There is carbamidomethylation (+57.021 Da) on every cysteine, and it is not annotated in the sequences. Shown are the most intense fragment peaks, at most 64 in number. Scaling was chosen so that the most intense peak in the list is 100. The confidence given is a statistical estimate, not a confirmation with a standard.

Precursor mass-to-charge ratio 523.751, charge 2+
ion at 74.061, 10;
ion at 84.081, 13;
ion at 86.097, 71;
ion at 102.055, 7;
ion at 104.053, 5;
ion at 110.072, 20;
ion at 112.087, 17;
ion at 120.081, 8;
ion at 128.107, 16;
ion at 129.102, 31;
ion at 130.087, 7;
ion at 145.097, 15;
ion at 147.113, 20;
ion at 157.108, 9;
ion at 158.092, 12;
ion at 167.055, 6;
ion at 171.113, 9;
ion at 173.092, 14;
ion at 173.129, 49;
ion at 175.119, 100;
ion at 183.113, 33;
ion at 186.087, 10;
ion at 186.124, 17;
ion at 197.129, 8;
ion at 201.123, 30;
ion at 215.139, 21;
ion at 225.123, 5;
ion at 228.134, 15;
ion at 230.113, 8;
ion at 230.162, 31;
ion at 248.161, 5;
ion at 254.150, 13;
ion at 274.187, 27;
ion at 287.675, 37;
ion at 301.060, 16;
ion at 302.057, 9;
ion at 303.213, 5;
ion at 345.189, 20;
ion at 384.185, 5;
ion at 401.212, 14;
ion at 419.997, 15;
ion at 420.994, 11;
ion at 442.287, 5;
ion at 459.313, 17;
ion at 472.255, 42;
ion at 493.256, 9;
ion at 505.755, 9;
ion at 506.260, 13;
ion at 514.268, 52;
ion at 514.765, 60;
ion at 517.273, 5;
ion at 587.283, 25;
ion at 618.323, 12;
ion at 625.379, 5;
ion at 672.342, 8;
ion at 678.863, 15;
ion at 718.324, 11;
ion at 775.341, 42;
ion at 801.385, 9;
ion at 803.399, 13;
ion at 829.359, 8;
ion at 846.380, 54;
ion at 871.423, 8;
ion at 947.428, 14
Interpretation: VTAGMDAPER, 99%
Modified residues: none
Elemental formula: C42H71N13O16S
Theoretical neutral mass: 1045.4862 Da
Intensity explained: 41%
Bond coverage: 8 of 9
Order not fixed by the main ion series: P8-E9
Fragment ions: 175.119: y1 | 401.212: y3 | 472.255: y4 | 587.283: y5 | 718.324: y6 | 775.341: y7 | 846.380: y8 | 947.428: y9 | 201.123: b2 | 157.108: y1-H2O | 158.092: y1-NH3 | 384.185: y3-NH3 | 829.359: y8-NH3 | 183.113: b2-H2O | 254.150: b3-H2O | 173.129: a2 | 230.113: int TAG | 74.061: imm. T | 102.055: imm. E | 104.053: imm. M | 112.087: imm. R-NH3
Further peaks fit a co-eluting peptide: ELGQTAGDVR (2+), giving 274.187: y2 | 517.273: y5 | 618.323: y6 | 803.399: y8 | 871.423: b9

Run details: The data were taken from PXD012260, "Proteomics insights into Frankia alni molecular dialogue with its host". Sample source (organism): Frankia alni ACN14a. The sample: strain: ACN14a. Protein cleavage by trypsin. Instrument | Q Exactive.